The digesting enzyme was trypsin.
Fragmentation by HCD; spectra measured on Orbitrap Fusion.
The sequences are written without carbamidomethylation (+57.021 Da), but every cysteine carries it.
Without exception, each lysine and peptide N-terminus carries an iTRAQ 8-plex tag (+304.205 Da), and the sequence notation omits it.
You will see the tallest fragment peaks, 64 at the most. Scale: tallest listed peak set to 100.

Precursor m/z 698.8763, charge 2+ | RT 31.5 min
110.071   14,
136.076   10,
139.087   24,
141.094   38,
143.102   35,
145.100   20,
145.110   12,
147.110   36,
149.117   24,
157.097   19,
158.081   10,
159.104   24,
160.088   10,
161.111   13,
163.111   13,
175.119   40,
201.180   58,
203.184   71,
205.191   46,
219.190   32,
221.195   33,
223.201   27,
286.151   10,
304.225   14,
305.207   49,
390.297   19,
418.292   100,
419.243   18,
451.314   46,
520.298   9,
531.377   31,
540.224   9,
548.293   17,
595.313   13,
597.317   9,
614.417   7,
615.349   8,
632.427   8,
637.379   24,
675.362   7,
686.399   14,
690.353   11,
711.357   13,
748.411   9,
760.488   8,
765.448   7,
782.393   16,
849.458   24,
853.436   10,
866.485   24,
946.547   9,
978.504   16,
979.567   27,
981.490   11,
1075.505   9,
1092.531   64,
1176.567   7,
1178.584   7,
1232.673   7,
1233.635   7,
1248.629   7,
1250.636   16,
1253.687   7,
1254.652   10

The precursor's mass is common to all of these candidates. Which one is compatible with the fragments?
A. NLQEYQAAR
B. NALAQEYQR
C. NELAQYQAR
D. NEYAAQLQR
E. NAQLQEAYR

Choice D (NEYAAQLQR).

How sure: very strong
Marked peaks: 136.076 [imm Y], 175.119 [y1], 286.151 [y2-NH3], 520.298 [a2], 548.293 [b2], 615.349 [y5], 686.399 [y6], 690.353 [p-NH3++], 711.357 [b3], 782.393 [b4], 849.458 [y7], 853.436 [b5], 978.504 [y8], 981.490 [b6]